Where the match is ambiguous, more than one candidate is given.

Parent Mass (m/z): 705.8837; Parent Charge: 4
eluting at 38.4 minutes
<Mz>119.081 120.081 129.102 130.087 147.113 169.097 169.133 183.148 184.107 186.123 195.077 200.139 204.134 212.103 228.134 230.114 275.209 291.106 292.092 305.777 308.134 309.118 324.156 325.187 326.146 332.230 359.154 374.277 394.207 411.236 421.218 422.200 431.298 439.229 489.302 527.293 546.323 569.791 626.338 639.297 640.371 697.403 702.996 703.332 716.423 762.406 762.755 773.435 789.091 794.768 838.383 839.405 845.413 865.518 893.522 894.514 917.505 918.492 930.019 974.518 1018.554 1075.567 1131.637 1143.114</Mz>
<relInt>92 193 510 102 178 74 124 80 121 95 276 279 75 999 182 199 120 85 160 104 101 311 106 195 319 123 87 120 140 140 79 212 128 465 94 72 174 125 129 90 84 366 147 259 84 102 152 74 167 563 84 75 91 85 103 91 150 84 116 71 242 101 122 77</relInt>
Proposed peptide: NPNLPPETVDSLK[Carbamidomethyl]NILTSNNIDVKK (0.45); NPNLPPETVD[Carbamidomethyl]SLKNILTSNNIDVKK (0.25)
Peak annotations (best match):
147.11,y1
275.21,y2
374.28,y3
489.30,y4
716.42,y6
917.51,y8
1018.55,y9
1131.64,y10
930.02,y16²⁺
1143.11,y20²⁺
794.77,y21³⁺
212.10,b2
326.15,b3
439.23,b4
129.10,y1-H2O
130.09,y1-NH3
195.08,b2-NH3
308.13,b3-H2O
309.12,b3-NH3
421.22,b4-H2O
422.20,b4-NH3
845.41,b8-H2O
184.11,a2
411.24,a4
200.14,internal NL-CO
228.13,internal NL
324.16,internal PPE
325.19,internal PNL
639.30,internal PPETVD

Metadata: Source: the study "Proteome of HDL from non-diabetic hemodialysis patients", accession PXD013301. This sample is of Homo sapiens origin. Experimental condition: material: HDL from plasma; clinical group: hemodialysis, non-diabetic. The protein sample was treated with trypsin for digestion. Instrument = Q Exactive.